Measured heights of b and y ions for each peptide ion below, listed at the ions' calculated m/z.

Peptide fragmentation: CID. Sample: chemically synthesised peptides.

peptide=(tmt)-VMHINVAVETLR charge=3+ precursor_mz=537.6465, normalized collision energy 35
mz:175.119 int:40 (y1)
mz:288.203 int:10 (y2)
mz:299.173 int:270 (b3^2+)
mz:329.239 int:30 (b1)
mz:355.715 int:160 (b4^2+)
mz:389.251 int:90 (y3)
mz:394.237 int:10 (y7^2+)
mz:412.736 int:1000 (b5^2+)
mz:460.279 int:130 (b2)
mz:462.270 int:680 (b6^2+)
mz:497.789 int:470 (b7^2+)
mz:507.801 int:70 (y9^2+)
mz:518.293 int:230 (y4)
mz:547.323 int:40 (b8^2+)
mz:576.330 int:10 (y10^2+)
mz:597.338 int:560 (b3)
mz:611.844 int:70 (b9^2+)
mz:617.362 int:380 (y5)
mz:641.850 int:20 (y11^2+)
mz:662.368 int:50 (b10^2+)
mz:688.399 int:620 (y6)
mz:710.422 int:100 (b4)
mz:718.910 int:30 (b11^2+)
mz:787.467 int:240 (y7)
mz:901.510 int:340 (y8)
mz:1014.594 int:20 (y9)

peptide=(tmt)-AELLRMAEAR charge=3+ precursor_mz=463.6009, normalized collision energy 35
mz:175.119 int:60 (y1)
mz:246.156 int:320 (y2)
mz:301.207 int:10 (b1)
mz:375.199 int:10 (y3)
mz:406.763 int:90 (b5^2+)
mz:430.250 int:80 (b2)
mz:446.236 int:50 (y4)
mz:472.283 int:20 (b6^2+)
mz:480.276 int:80 (y8^2+)
mz:507.802 int:100 (b7^2+)
mz:543.334 int:70 (b3)
mz:544.798 int:30 (y9^2+)
mz:572.323 int:1000 (b8^2+)
mz:577.276 int:70 (y5)
mz:607.842 int:130 (b9^2+)
mz:656.418 int:30 (b4)

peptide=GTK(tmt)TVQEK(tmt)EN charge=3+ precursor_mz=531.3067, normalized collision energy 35
mz:258.671 int:40 (b3^2+)
mz:262.103 int:40 (y2)
mz:309.195 int:30 (b4^2+)
mz:358.729 int:170 (b5^2+)
mz:374.706 int:20 (y4^2+)
mz:422.758 int:110 (b6^2+)
mz:438.735 int:380 (y5^2+)
mz:487.279 int:1000 (b7^2+)
mz:488.269 int:150 (y6^2+)
mz:516.334 int:270 (b3)
mz:617.382 int:80 (b4)
mz:619.361 int:140 (y3)
mz:665.908 int:400 (b8^2+)
mz:716.450 int:300 (b5)
mz:717.422 int:180 (y8^2+)
mz:730.430 int:70 (b9^2+)
mz:748.404 int:220 (y4)
mz:844.509 int:30 (b6)
mz:876.462 int:650 (y5)
mz:975.531 int:20 (y6)

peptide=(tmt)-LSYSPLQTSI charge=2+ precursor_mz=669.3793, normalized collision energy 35
mz:219.134 int:125 (y2)
mz:320.182 int:250 (y3)
mz:343.254 int:1000 (b1)
mz:430.286 int:188 (b2)
mz:448.240 int:188 (y4)
mz:593.350 int:312 (b3)
mz:658.377 int:500 (y6)
mz:680.382 int:937 (b4)
mz:745.409 int:188 (y7)
mz:890.518 int:438 (b6)
mz:995.504 int:125 (y9)
mz:1018.577 int:1000 (b7)
mz:1119.625 int:375 (b8)

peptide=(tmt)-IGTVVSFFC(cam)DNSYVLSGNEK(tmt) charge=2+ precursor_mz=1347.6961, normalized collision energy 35
mz:376.276 int:80 (y1)
mz:400.276 int:110 (b2)
mz:501.323 int:470 (b3)
mz:505.318 int:140 (y2)
mz:600.392 int:580 (b4)
mz:619.361 int:170 (y3)
mz:676.383 int:450 (y4)
mz:699.460 int:730 (b5)
mz:763.415 int:890 (y5)
mz:786.492 int:550 (b6)
mz:876.499 int:1000 (y6)
mz:933.561 int:380 (b7)
mz:975.567 int:570 (y7)
mz:998.470 int:50 (y15^2+)
mz:1048.004 int:30 (y16^2+)
mz:1080.629 int:460 (b8)
mz:1097.538 int:10 (y17^2+)
mz:1138.631 int:480 (y8)
mz:1176.573 int:40 (y19^2+)
mz:1225.663 int:400 (y9)
mz:1240.660 int:210 (b9)
mz:1339.706 int:20 (y10)
mz:1355.687 int:460 (b10)
mz:1454.732 int:330 (y11)
mz:1469.730 int:320 (b11)
mz:1556.762 int:150 (b12)
mz:1614.763 int:440 (y12)
mz:1719.825 int:180 (b13)
mz:1761.832 int:520 (y13)
mz:1818.893 int:540 (b14)
mz:1908.900 int:310 (y14)
mz:1931.977 int:440 (b15)
mz:1995.932 int:420 (y15)